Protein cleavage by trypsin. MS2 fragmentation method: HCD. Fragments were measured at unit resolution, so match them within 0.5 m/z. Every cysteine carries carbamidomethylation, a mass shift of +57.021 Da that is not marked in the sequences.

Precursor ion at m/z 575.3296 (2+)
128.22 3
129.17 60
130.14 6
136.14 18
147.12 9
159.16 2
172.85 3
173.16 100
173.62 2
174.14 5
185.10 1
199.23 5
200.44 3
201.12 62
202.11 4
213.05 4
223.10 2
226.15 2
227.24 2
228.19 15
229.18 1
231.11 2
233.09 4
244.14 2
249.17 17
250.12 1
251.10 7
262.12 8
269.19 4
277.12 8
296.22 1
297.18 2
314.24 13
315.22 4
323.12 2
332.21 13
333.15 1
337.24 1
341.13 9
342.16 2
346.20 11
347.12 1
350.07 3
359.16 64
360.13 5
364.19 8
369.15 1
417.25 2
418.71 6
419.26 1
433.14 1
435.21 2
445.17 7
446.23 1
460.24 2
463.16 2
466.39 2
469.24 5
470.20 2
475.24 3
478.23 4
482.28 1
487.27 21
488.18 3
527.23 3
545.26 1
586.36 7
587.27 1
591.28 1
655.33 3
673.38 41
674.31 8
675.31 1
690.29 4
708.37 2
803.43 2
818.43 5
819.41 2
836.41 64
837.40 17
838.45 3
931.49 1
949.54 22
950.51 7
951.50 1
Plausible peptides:
1. SLIYSVKPDK | 99%
Mods: none; Molecular formula: C53H88N12O16; Intensity explained: 73%; Bond coverage: 8 of 9; Precursor neutral mass: 1148.645 Da; Order taken from the database: S1-L2
Peak identities:
m/z 173.16: a2+
m/z 836.41: y7+
m/z 359.16: y3+
m/z 201.12: b2+
m/z 129.17: y1-H2O+
m/z 673.38: y6+
m/z 949.54: y8+
m/z 487.27: y4+
m/z 136.14: immonium Y
m/z 837.40: y7+ isotope
m/z 314.24: b3+
m/z 341.13: y3-H2O+
m/z 147.12: y1+
m/z 674.31: y6+ isotope
m/z 262.12: y2+
m/z 586.36: y5+
m/z 950.51: y8+ isotope
m/z 418.71: y7++
m/z 360.13: y3+ isotope
m/z 818.43: y7-H2O+
m/z 469.24: y4-H2O+
m/z 475.24: y8++
m/z 488.18: y4+ isotope
m/z 655.33: y6-H2O+
m/z 470.20: y4-H2O+ isotope
m/z 587.27: y5+ isotope